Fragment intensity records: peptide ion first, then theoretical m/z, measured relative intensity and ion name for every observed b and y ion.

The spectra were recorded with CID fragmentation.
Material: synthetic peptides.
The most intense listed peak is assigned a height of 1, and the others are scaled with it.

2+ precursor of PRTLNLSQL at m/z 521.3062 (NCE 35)
254.1611 / 0.060 b2
260.1605 / 0.120 y2
291.6715 / 0.010 b5(2+)
347.1925 / 0.160 y3
348.2136 / 0.080 b6(2+)
355.2088 / 0.020 b3
391.7296 / 0.130 b7(2+)
455.7589 / 1.000 b8(2+)
460.2766 / 0.060 y4
468.2929 / 0.090 b4
574.3195 / 0.030 y5
582.3358 / 0.200 b5
695.4199 / 0.480 b6
782.4519 / 0.340 b7
788.4512 / 0.040 y7
910.5105 / 0.220 b8

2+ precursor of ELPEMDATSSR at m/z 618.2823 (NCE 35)
243.1339 / 0.020 b2
262.1510 / 0.010 y2
349.1830 / 0.040 y3
450.2307 / 0.050 y4
497.2189 / 1.000 y9(2+)
521.2678 / 0.050 y5
600.2698 / 0.070 b5
636.2947 / 0.090 y6
767.3352 / 0.060 y7
887.3815 / 0.020 b8
896.3778 / 0.020 y8
974.4135 / 0.020 b9
993.4306 / 0.130 y9
1106.5146 / 0.040 y10

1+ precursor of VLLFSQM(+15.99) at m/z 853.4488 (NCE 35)
294.1118 / 0.180 y2
326.2438 / 0.160 b3
381.1439 / 0.630 y3
473.3122 / 0.090 b4
528.2123 / 0.920 y4
560.3442 / 0.100 b5
641.2963 / 0.740 y5
688.4028 / 1.000 b6
754.3804 / 0.090 y6

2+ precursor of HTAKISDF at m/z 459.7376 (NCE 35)
166.0863 / 0.140 y1
239.1139 / 0.310 b2
276.1686 / 0.020 b5(2+)
281.1132 / 0.120 y2
310.1510 / 0.050 b3
319.6847 / 0.040 b6(2+)
340.6843 / 0.030 y6(2+)
368.1452 / 0.680 y3
377.1981 / 1.000 b7(2+)
438.2459 / 0.100 b4
481.2293 / 0.040 y4
551.3300 / 0.060 b5
609.3243 / 0.060 y5
638.3621 / 0.070 b6
680.3614 / 0.490 y6
753.3890 / 0.060 b7
781.4091 / 0.410 y7

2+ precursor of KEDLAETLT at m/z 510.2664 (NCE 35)
233.1496 / 0.067 y2
334.1973 / 0.100 y3
394.1953 / 0.100 b7(2+)
450.7373 / 0.700 b8(2+)
463.2399 / 0.167 y4
486.2558 / 0.100 b4
534.2770 / 0.067 y5
557.2930 / 0.267 b5
686.3356 / 0.367 b6
787.3832 / 0.400 b7
900.4673 / 1.000 b8

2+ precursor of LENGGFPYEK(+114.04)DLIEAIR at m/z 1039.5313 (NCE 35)
359.2401 / 0.050 y3
471.2198 / 0.020 b5
488.2827 / 0.170 y4
601.3668 / 0.140 y5
618.2882 / 0.030 b6
682.8095 / 0.010 b11(2+)
714.4509 / 0.120 y6
715.3409 / 0.030 b7
730.8908 / 0.250 y11(2+)
795.8936 / 0.010 b13(2+)
804.4250 / 0.090 y12(2+)
829.4778 / 0.120 y7
832.9358 / 0.040 y13(2+)
860.4149 / 0.030 b14(2+)
861.4465 / 0.140 y14(2+)
878.4043 / 0.030 b8
918.4680 / 0.210 y15(2+)
952.4755 / 0.040 b16(2+)
982.9893 / 0.210 y16(2+)
1007.4469 / 0.050 b9
1071.6157 / 0.140 y8
1200.6583 / 0.110 y9
1249.5847 / 0.030 b10
1363.7216 / 0.040 y10
1364.6117 / 0.070 b11
1460.7744 / 1.000 y11
1477.6958 / 0.030 b12
1590.7799 / 0.070 b13
1607.8428 / 0.030 y12
1664.8643 / 0.020 y13
1719.8224 / 0.030 b14
1721.8857 / 0.020 y14
1790.8595 / 0.010 b15
1903.9436 / 0.060 b16

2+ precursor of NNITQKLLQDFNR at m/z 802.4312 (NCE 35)
289.1619 / 0.100 y2
436.2303 / 0.380 y3
517.2931 / 0.010 y8(2+)
551.2573 / 0.960 y4
571.2834 / 0.020 b5
631.8462 / 0.040 y10(2+)
658.3539 / 0.010 b11(2+)
679.3158 / 1.000 y5
699.3784 / 0.210 b6
715.3754 / 0.020 b12(2+)
745.4097 / 0.720 y12(2+)
792.3999 / 0.560 y6
812.4625 / 0.100 b7
905.4839 / 0.660 y7
925.5466 / 0.370 b8
1053.6051 / 0.350 b9
1168.6321 / 0.190 b10
1315.7004 / 0.110 b11
1429.7434 / 0.070 b12

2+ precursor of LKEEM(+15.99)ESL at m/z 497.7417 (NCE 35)
219.1339 / 0.160 y2
242.1863 / 0.270 b2
348.1765 / 0.110 y3
371.2289 / 0.060 b3
388.6784 / 0.050 b6(2+)
432.1944 / 1.000 b7(2+)
441.1997 / 0.370 y7(2+)
624.2545 / 0.030 y5
647.3069 / 0.270 b5
753.2971 / 0.380 y6
776.3495 / 0.400 b6
863.3815 / 0.790 b7
881.3921 / 0.110 y7

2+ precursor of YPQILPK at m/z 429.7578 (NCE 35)
147.1128 / 0.300 y1
244.1656 / 0.220 y2
261.1234 / 0.130 b2
299.6998 / 0.070 y5(2+)
348.2262 / 1.000 y6(2+)
357.2496 / 0.140 y3
389.1819 / 0.080 b3
470.3337 / 0.120 y4
502.2660 / 0.080 b4
598.3923 / 0.410 y5
615.3501 / 0.180 b5
695.4450 / 0.370 y6
712.4028 / 0.100 b6

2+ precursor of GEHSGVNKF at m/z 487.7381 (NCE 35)
166.0863 / 0.130 y1
187.0713 / 0.039 b2
294.1812 / 0.078 y2
324.1302 / 0.156 b3
394.7061 / 1.000 y7(2+)
405.1987 / 0.455 b8(2+)
408.2242 / 0.143 y3
411.1623 / 0.143 b4
459.2274 / 0.195 y8(2+)
468.1837 / 0.039 b5
507.2926 / 0.039 y4
564.3140 / 0.182 y5
567.2521 / 0.286 b6
651.3461 / 0.390 y6
681.2951 / 0.351 b7
788.4050 / 0.091 y7
809.3900 / 0.221 b8

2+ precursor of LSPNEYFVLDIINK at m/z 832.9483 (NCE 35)
374.2398 / 0.010 y3
487.3239 / 0.030 y4
541.2617 / 0.010 b5
602.3508 / 0.050 y5
704.3250 / 0.020 b6
715.4349 / 0.050 y6
732.8903 / 1.000 y12(2+)
776.4063 / 0.040 y13(2+)
814.5033 / 0.050 y7
851.3934 / 0.010 b7
950.4618 / 0.020 b8
961.5717 / 0.070 y8
1063.5459 / 0.030 b9
1124.6350 / 0.060 y9
1178.5729 / 0.020 b10
1253.6776 / 0.020 y10
1291.6569 / 0.020 b11
1404.7410 / 0.020 b12
1464.7733 / 0.020 y12

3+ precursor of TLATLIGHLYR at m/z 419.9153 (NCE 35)
215.1390 / 0.090 b2
379.7190 / 0.010 y6(2+)
436.2610 / 0.020 y7(2+)
486.7849 / 0.040 y8(2+)
522.3035 / 1.000 y9(2+)
578.8455 / 0.010 y10(2+)